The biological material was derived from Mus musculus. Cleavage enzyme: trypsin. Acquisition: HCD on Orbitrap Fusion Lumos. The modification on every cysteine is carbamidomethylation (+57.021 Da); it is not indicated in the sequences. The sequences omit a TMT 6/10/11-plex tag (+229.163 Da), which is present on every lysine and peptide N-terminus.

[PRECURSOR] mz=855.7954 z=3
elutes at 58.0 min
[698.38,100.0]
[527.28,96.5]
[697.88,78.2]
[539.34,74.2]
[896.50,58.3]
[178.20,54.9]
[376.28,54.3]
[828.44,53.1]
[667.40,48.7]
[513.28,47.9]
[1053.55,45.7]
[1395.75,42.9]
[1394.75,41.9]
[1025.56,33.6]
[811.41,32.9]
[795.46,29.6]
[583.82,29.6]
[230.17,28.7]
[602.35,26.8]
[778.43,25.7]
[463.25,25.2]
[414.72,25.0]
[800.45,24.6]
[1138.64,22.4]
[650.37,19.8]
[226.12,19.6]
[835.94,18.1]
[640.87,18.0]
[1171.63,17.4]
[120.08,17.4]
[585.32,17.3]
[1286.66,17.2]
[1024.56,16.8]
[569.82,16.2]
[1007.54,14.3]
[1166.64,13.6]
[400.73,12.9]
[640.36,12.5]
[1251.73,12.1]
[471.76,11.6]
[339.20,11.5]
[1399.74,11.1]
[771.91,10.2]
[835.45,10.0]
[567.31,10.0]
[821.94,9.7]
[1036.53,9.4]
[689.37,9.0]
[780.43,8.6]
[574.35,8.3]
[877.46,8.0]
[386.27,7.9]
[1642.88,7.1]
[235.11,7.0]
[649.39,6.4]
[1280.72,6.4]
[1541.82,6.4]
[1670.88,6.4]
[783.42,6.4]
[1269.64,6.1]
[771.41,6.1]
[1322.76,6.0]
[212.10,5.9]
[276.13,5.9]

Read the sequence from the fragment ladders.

Precursor record: m/z 855.7954 | charge 3+ | neutral mass 2564.364 Da.

y-ion series, C-terminus onward, starting at 19.018 (water plus a proton):
y1 376.28: +357.26 = K(+229.16)
y2 539.34: +163.06 = Y
y3 667.40: +128.06 = Q
y4 795.46: +128.06 = Q
y5 896.50: +101.04 = T
y6 1024.56: +128.06 = Q
y7 1171.63: +147.07 = F
y8 1286.66: +115.03 = D
y9 1399.74: +113.08 = L/I
Last y ion to whole peptide (MH+): 1165.63 = an unassigned stretch

b series from the N-terminal end, starting value H+ (1.007):
b1 386.27: +385.26 = R with the terminal +229.16
b3 602.35: +216.08 = a gap consistent with D + T, or E + S
b5 828.44: +226.09 = a gap consistent with E + P
b7 1053.55: +225.11 = a gap consistent with P + Q
b8 1166.64: +113.09 = L/I
b10 1394.75: +228.11 = a gap consistent with D + L/I, or E + V, or M + P
b11 1541.82: +147.07 = F

The steps fix R[gap 216.08][gap 226.09][gap 225.11]LLDFQTQQYK, where a mass stands for residues that they leave open. Each L may be isoleucine.

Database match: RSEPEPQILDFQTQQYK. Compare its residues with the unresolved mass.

SE weighs 216.075, for the gap of 216.08.
PE weighs 226.095, for the gap of 226.09.
PQ weighs 225.111, for the gap of 225.11.
Its calculated mass is 2564.364 Da, and the precursor gives 2564.364.

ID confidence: secure, 99%
What each peak is:
ion	m/z
b_10++ iso1	698.38
b_7++	527.28
b_10++	697.88
y_2	539.34
y_5	896.50
y_1	376.28
b_5	828.44
y_3	667.40
b_7	1053.55
b_10 iso1	1395.75
b_10	1394.75
a_7	1025.56
b_5-NH3	811.41
y_4	795.46
b_8++	583.82
intact tag	230.17
b_3	602.35
y_4-NH3	778.43
b_6++	463.25
b_5++	414.72
a_5	800.45
a_8	1138.64
y_3-NH3	650.37
int. PQ	226.12
b_12++ iso1	835.94
b_9++ iso1	640.87
y_7	1171.63
Imm-F	120.08
b_3-NH3	585.32
y_8	1286.66
y_6	1024.56
y_6-NH3	1007.54
b_8	1166.64
b_9++	640.36
int. PQI	339.20
y_9	1399.74
b_11++ iso1	771.91
b_12++	835.45
int. PQILD	567.31
b_7-NH3	1036.53
b_10-NH3++	689.37
a_3	574.35
b_1	386.27
y_3-H2O	649.39
b_11	1541.82
y_8-NH3	1269.64
b_11++	771.41
int. FQ	276.13